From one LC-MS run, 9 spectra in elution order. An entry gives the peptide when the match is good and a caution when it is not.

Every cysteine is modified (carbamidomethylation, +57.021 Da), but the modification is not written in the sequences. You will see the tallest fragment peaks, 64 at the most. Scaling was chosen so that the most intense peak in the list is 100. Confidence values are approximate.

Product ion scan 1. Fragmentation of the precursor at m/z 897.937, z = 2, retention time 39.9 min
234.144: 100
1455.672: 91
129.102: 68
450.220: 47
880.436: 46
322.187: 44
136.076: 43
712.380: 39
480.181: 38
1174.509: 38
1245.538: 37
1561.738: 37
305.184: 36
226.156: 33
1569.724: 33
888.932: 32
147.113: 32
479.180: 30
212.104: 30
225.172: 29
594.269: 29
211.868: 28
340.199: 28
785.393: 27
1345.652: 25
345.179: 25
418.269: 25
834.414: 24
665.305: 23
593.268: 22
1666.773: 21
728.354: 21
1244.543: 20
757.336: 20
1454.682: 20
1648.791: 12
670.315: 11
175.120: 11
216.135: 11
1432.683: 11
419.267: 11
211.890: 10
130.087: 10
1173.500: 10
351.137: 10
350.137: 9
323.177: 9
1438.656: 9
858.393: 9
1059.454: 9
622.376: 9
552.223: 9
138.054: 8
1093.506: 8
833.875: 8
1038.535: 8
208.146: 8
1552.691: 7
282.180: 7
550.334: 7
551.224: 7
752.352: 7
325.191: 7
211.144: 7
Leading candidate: KPNPLAN(deam)SNTSGYSESK [70%]; alternatively KPNPLANSN(deam)TSGYSESK [20%]
From protein: E3 ubiquitin-protein ligase TRIP12 (TRIP12, Q14669) | Residues: 799-815 | Neutral mass: 1793.859 Da
Ion assignments, assuming the first:
147.113  y1+
234.144  y2+
450.220  y4+
670.315  y6+
757.336  y7+
858.393  y8+
1059.454  y10+
1174.509  y11+
1245.538  y12+
1455.672  y14+
728.354  y14++
1569.724  y15+
1666.773  y16+
833.875  y16++
226.156  b2+
340.199  b3+
550.334  b5+
1038.535  b10+
1345.652  b13+
1432.683  b14+
1561.738  b15+
1648.791  b16+
129.102  y1-H2O+
130.087  y1-NH3+
216.135  y2-H2O+
345.179  y3-H2O+
1438.656  y14-NH3+
1552.691  y15-NH3+
208.146  b2-H2O+
322.187  b3-H2O+
323.177  b3-NH3+
888.932  prec-H2O++
211.144  int. PL
212.104  int. PN
325.191  int. NPL
136.076  immonium Y

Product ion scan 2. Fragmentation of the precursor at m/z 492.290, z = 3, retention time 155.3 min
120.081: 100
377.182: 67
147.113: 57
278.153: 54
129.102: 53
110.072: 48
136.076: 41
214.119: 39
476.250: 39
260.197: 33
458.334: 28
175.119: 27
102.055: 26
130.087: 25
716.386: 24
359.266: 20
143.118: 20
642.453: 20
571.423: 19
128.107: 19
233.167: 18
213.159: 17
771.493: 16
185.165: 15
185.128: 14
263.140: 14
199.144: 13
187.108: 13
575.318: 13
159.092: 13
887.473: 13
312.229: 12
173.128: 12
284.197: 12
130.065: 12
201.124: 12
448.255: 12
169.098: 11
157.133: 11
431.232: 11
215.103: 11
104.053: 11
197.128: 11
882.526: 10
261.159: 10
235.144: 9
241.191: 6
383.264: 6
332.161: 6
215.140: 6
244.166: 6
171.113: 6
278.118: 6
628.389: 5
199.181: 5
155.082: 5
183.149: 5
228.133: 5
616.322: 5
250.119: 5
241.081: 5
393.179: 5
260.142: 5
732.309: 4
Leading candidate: VNYVVQ(deam)EAIVVIK [65%]; alternatively VNYVVQEAIVVIK selected as M+1 [35%]
From protein: AP-1 complex subunit beta-1 (AP1B1, Q10567) | Residues: 403-415 | Neutral mass: 1473.848 Da
Ion assignments, assuming the first:
147.113  y1+
260.197  y2+
359.266  y3+
458.334  y4+
571.423  y5+
642.453  y6+
771.493  y7+
214.119  b2+
377.182  b3+
476.250  b4+
575.318  b5+
129.102  y1-H2O+
130.087  y1-NH3+
882.526  y8-H2O+
448.255  a4+
284.197  int. AIV
312.229  int. IVV
383.264  int. AIVV
102.055  immonium E
136.076  immonium Y

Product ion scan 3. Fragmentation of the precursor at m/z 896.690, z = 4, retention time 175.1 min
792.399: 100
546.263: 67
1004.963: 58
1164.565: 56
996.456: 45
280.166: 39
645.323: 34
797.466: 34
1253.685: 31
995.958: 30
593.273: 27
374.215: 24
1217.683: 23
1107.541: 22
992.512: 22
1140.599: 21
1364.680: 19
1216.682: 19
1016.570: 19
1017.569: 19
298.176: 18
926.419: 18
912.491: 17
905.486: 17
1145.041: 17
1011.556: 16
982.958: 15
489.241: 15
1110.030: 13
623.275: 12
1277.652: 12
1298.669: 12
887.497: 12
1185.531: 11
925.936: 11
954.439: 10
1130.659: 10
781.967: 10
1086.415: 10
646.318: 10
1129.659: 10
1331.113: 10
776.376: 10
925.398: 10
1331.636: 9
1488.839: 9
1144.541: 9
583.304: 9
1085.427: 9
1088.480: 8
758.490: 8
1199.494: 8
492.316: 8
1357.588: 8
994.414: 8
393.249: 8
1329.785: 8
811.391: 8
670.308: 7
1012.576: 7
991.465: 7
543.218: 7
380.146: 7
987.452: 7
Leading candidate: KPVTGMWDHLQEQANDGTPISIGDSIFVGDAAGR selected as M+1 [90%]
Mods: none | Backbone bonds with an ion: 15 of 33 | From protein: Bifunctional polynucleotide phosphatase/kinase (PNKP, Q96T60) | Residues: 260-293 | Neutral mass: 3582.731 Da (M+1 peak)
Ion assignments:
374.215  y4+
489.241  y5+
546.263  y6+
645.323  y7+
792.399  y8+
905.486  y9+
992.512  y10+
1107.541  y11+
1164.565  y12+
1277.652  y13+
1364.680  y14+
811.391  b14++
925.936  b16++
954.439  b17++
1004.963  b18++
670.308  b18+++
1110.030  b20++
995.958  b18-H2O++
996.456  b18-NH3++
1144.541  b21-H2O++
1145.041  b21-NH3++
1331.113  b25-NH3++
280.166  int. PVT-H2O
298.176  int. PVT
583.304  int. PISIGD

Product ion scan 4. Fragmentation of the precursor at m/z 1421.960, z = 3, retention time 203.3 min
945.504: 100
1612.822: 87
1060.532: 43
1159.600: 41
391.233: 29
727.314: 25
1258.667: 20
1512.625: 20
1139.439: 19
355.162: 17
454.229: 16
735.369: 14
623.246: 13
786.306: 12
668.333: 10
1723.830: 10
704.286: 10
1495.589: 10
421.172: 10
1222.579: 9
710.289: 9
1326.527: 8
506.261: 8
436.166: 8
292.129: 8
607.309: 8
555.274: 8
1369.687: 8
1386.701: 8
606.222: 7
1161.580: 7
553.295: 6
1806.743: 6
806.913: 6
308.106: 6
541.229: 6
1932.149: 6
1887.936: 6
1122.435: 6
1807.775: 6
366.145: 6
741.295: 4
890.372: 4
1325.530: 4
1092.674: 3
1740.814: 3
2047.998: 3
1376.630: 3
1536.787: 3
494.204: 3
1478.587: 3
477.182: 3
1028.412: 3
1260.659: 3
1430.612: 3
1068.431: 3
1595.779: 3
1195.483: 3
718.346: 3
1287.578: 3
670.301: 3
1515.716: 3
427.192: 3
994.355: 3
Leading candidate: MAYQEYPNSQNWPEDTN(deam)FCFQPEQVVDPIQTDPFK [80%]; alternatively MAYQEYPNSQNWPEDTNFCFQPEQVVDPIQTDPFK selected as M+1 [15%]
From protein: Microtubule-associated protein 4 (MAP4, P27816) | Residues: 108-142 | Neutral mass: 4262.858 Da
Ion assignments, assuming the first:
391.233  y3+
506.261  y4+
607.309  y5+
735.369  y6+
945.504  y8+
1060.532  y9+
1159.600  y10+
1258.667  y11+
1612.822  y14+
806.913  y14++
1887.936  y16+
2047.998  y17+
1376.630  y23++
366.145  b3+
494.204  b4+
623.246  b5+
786.306  b6+
1326.527  b11+
1512.625  b12+
718.346  y6-NH3+
1369.687  y12-NH3+
1595.779  y14-NH3+
1723.830  y15-NH3+
477.182  b4-NH3+
606.222  b5-NH3+
1195.483  b10-NH3+
1495.589  b12-NH3+
292.129  int. YQ
308.106  int. FC
355.162  int. QPE
421.172  int. YQE
427.192  int. PNSQ
436.166  int. CFQ
454.229  int. PEQV
553.295  int. PEQVV
555.274  int. PIQTD
727.314  int. PNSQNW

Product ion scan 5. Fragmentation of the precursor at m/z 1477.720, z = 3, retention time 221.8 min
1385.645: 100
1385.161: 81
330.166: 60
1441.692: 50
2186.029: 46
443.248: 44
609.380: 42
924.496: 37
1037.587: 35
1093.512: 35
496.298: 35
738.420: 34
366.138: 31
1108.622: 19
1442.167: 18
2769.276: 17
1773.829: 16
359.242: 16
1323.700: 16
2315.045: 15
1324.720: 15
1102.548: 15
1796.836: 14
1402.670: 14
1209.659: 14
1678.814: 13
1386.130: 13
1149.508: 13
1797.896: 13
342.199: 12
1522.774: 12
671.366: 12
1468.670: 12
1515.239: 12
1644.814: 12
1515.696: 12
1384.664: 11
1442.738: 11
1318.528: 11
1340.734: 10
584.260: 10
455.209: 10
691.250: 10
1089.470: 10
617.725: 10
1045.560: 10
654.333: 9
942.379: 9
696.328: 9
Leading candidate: TDLLLDSESQGSGVFLPELDEPEYCNAQNTALWELHALR [90%]
Mods: only the fixed ones | Backbone bonds with an ion: 17 of 38 | From protein: Nucleolar complex protein 3 homolog (NOC3L, Q8WTT2) | Residues: 659-697 | Neutral mass: 4430.138 Da
Ion assignments:
359.242  y3+
496.298  y4+
609.380  y5+
738.420  y6+
924.496  y7+
1037.587  y8+
1108.622  y9+
1209.659  y10+
1323.700  y11+
2186.029  y18+
1093.512  y18++
2315.045  y19+
2769.276  y23+
1385.161  y23++
1441.692  y24++
1515.239  y25++
330.166  b3+
443.248  b4+
671.366  b6+
1402.670  b14+
1384.664  b14-H2O+
1385.645  b14-NH3+
1644.814  b16-H2O+
342.199  int. DLL
455.209  int. PELD

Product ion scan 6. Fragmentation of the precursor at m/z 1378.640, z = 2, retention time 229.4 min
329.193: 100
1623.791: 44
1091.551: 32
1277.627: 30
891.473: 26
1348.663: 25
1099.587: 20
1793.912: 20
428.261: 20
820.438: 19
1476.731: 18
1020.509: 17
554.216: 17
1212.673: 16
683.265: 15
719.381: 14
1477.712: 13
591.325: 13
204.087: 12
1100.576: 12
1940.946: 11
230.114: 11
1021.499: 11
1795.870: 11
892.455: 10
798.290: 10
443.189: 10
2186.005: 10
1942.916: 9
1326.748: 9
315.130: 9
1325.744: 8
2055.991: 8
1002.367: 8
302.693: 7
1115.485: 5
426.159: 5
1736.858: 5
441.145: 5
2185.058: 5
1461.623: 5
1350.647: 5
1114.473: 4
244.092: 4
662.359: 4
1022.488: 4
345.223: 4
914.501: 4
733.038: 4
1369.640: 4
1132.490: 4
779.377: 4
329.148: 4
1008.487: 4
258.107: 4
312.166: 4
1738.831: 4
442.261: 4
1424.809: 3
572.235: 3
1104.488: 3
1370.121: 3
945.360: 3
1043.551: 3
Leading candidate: QDAQQEDFGIFQAWAEATGAYVPGR selected as M+1 [90%]
Mods: none | Backbone bonds with an ion: 21 of 24 | From protein: Interferon regulatory factor 3 (IRF3, Q14653) | Residues: 44-68 | Neutral mass: 2755.265 Da (M+1 peak)
Ion assignments:
329.193  y3+
428.261  y4+
591.325  y5+
662.359  y6+
719.381  y7+
820.438  y8+
891.473  y9+
1020.509  y10+
1091.551  y11+
1277.627  y12+
1348.663  y13+
1476.731  y14+
1623.791  y15+
1736.858  y16+
1793.912  y17+
1940.946  y18+
2055.991  y19+
2185.058  y20+
244.092  b2+
315.130  b3+
443.189  b4+
1132.490  b10+
312.166  y3-NH3+
426.159  b4-NH3+
554.216  b5-NH3+
683.265  b6-NH3+
798.290  b7-NH3+
945.360  b8-NH3+
1002.367  b9-NH3+
1114.473  b10-H2O+
1461.623  b13-NH3+
1104.488  a10+
1369.640  prec-NH3++
230.114  int. ATG
258.107  int. QE
1115.485  b10-H2O+ isotope

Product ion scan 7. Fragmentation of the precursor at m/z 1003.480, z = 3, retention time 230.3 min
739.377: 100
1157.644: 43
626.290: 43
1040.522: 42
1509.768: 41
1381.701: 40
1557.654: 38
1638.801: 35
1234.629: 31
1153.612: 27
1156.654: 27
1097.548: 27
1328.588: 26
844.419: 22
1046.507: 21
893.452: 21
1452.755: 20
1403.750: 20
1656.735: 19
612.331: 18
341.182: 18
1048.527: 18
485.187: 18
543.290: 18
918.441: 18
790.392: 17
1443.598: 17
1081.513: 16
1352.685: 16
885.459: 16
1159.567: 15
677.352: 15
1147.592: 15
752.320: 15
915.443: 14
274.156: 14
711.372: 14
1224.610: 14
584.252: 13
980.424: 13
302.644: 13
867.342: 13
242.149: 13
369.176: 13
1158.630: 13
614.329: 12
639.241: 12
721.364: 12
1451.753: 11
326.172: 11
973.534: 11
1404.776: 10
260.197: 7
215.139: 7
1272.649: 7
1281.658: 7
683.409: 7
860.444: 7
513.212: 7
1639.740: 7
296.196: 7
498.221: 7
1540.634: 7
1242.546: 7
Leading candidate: (ac)-HFADLLPGFLQAVNDSCYQNDDSVLK [99%]
Mods: acetylation on the N-terminus | Backbone bonds with an ion: 15 of 25 | From protein: Importin-5 (IPO5, O00410) | Residues: 213-238 | Neutral mass: 3007.418 Da
Ion assignments:
260.197  y2+
790.392  y7+
918.441  y8+
1081.513  y9+
1328.588  y11+
1443.598  y12+
1557.654  y13+
1656.735  y14+
513.212  b4+
626.290  b5+
739.377  b6+
893.452  b8+
1040.522  b9+
1153.612  b10+
1281.658  b11+
1352.685  b12+
1451.753  b13+
215.139  y4-NH3++
1540.634  y13-NH3+
721.364  b6-H2O+
543.290  int. PGFLQ
614.329  int. PGFLQA
1452.755  b13+ isotope

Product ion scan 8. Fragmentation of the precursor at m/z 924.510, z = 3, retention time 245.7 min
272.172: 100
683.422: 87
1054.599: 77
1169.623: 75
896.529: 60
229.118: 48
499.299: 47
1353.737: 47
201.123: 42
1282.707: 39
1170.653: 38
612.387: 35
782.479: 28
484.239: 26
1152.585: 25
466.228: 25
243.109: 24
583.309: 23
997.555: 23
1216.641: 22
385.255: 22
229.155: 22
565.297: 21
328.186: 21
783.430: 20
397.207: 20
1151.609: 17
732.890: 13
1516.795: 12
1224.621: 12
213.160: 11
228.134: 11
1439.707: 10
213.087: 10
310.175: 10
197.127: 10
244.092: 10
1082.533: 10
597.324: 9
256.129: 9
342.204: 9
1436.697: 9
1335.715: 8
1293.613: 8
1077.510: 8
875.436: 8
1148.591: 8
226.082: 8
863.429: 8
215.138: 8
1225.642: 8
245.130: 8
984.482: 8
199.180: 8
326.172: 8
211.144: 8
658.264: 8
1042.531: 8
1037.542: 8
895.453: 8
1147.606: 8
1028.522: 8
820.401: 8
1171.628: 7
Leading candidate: EVVSSVLSLVNQYALDGTNVAINIPR [99%]
Mods: none | Backbone bonds with an ion: 14 of 25 | From protein: HAUS augmin-like complex subunit 6 (HAUS6, Q7Z4H7) | Residues: 253-278 | Neutral mass: 2770.508 Da
Ion assignments:
272.172  y2+
385.255  y3+
499.299  y4+
612.387  y5+
683.422  y6+
782.479  y7+
896.529  y8+
1054.599  y10+
1169.623  y11+
1282.707  y12+
1353.737  y13+
1516.795  y14+
229.118  b2+
328.186  b3+
1151.609  y11-H2O+
1152.585  y11-NH3+
310.175  b3-H2O+
397.207  b4-H2O+
484.239  b5-H2O+
583.309  b6-H2O+
783.430  b8-H2O+
201.123  a2+
211.144  int. IP
213.160  int. VL
228.134  int. IN
243.109  int. NQ

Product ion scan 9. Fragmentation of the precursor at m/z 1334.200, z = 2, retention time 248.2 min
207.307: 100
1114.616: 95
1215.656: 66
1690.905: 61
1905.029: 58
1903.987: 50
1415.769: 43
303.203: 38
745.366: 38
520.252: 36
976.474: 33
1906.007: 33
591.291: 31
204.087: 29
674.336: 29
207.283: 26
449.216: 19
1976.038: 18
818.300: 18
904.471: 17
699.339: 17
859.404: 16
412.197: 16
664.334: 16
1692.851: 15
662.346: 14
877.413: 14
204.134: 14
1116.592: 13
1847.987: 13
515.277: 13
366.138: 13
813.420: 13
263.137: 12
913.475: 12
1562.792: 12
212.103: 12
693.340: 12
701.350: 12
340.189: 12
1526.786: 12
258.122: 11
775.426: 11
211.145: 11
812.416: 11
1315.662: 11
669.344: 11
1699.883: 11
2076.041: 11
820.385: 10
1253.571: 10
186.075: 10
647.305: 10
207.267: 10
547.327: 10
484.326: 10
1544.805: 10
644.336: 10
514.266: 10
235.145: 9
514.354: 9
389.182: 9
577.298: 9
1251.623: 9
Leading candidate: YVWAATAGGVFQSITPIEIDMIVGK selected as M+1 [90%]
Mods: none | Backbone bonds with an ion: 17 of 24 | From protein: Profilin-2 (PFN2, P35080) | Residues: 30-54 | Neutral mass: 2666.385 Da (M+1 peak)
Ion assignments:
204.134  y2+
303.203  y3+
547.327  y5+
662.346  y6+
775.426  y7+
904.471  y8+
1114.616  y10+
1215.656  y11+
1415.769  y13+
1690.905  y15+
1903.987  y18+
263.137  b2+
449.216  b3+
520.252  b4+
591.291  b5+
820.385  b8+
877.413  b9+
976.474  b10+
1251.623  b12+
644.336  y6-H2O+
1526.786  y14-NH3+
674.336  b6-H2O+
745.366  b7-H2O+
859.404  b9-H2O+
235.145  a2+
211.145  int. PI
258.122  int. WA
699.339  int. PIEIDM

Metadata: Sample organism: Homo sapiens. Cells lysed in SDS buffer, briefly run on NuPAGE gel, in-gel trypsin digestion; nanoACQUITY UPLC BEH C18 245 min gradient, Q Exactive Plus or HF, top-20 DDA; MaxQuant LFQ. Proteins were cut into peptides with trypsin. Acquired with HCD fragmentation.